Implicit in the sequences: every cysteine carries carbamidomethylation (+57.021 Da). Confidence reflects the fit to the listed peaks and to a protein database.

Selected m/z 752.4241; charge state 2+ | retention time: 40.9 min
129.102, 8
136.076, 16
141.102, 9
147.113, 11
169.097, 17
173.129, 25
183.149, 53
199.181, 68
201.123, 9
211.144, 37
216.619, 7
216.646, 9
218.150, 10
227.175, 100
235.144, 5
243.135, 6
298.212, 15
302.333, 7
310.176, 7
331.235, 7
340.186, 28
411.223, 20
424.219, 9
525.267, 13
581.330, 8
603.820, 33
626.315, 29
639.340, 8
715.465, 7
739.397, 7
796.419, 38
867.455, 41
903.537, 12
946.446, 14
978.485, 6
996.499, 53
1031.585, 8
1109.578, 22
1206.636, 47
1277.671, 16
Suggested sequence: ILAPLEAGITTNYK, secure
Modifications: none
Theoretical neutral mass: 1502.8344 Da
Precursor mass error: -0.5 ppm
Cleavages seen: 12 of 13
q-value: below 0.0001
Stretches of unproven order: none
Interpreted peaks: 129.102 y1-H2O, 136.076 Imm-Y, 141.102 internal AP-CO, 147.113 y1, 169.097 internal AP, 183.149 internal PL-CO, 199.181 a2, 211.144 internal PL, 227.175 b2, 243.135 internal LE, 298.212 b3, 310.176 y2, 340.186 internal PLE, 411.223 internal APLE, 424.219 y3, 525.267 y4, 581.330 internal PLEAGI, 603.820 y11 2+, 626.315 y5, 639.340 y12 2+, 739.397 y6, 796.419 y7, 867.455 y8, 978.485 y9-H2O, 996.499 y9, 1109.578 y10, 1206.636 y11, 1277.671 y12

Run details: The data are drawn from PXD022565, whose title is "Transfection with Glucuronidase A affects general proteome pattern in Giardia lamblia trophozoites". Origin (species): Giardia duodenalis assemblage B. Conditions of this sample: strain: WBC6; material: trophozoites; genotype: wild type (untransfected); medium: modified TYI-S-33. Digestion of the proteins employed trypsin. Fragmentation was carried out by HCD, with Q Exactive HF as the instrument.